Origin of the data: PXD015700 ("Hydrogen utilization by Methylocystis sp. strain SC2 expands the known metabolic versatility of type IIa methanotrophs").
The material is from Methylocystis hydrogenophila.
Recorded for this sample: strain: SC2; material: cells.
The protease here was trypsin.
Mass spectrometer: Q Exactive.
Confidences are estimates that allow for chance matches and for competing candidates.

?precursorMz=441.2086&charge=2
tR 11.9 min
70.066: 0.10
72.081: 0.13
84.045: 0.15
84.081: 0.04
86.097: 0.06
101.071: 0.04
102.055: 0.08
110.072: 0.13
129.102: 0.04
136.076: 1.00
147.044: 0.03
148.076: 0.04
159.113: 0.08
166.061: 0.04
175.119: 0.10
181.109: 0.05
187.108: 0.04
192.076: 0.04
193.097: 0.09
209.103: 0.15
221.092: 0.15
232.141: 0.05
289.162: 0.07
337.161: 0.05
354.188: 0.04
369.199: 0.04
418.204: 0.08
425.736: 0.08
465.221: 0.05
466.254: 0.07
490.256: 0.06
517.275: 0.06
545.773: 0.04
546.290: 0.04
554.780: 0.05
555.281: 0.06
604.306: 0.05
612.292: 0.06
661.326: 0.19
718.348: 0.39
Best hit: YGGSVENR [very high, 99%]
Molecular formula: C36H56N12O14 | Monoisotopic mass: 880.4039 Da | Mass error: -1.4 ppm | Explained intensity: 65% | Bonds covered: 7 of 7 | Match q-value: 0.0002 | Measured neutral mass: 880.403 Da | Residues whose order the peaks leave open: none
Ion assignments: {"y1": 175.119, "y2": 289.162, "y3": 418.204, "y4": 517.275, "y5": 604.306, "y6": 661.326, "y7": 718.348, "b2": 221.092, "a2": 193.097, "internal SV-CO": 159.113, "internal SV": 187.108, "imm(V)": 72.081, "imm(E-H2O)": 84.045, "imm(E)": 102.055, "imm(Y)": 136.076}
Probable co-eluting peptide: AHQQADEEERVPHGR, 4+, precursor 440.46. Ions: b2 209.103, y2 232.141, b3 337.161, y3 369.199, b4 465.221, y4 466.254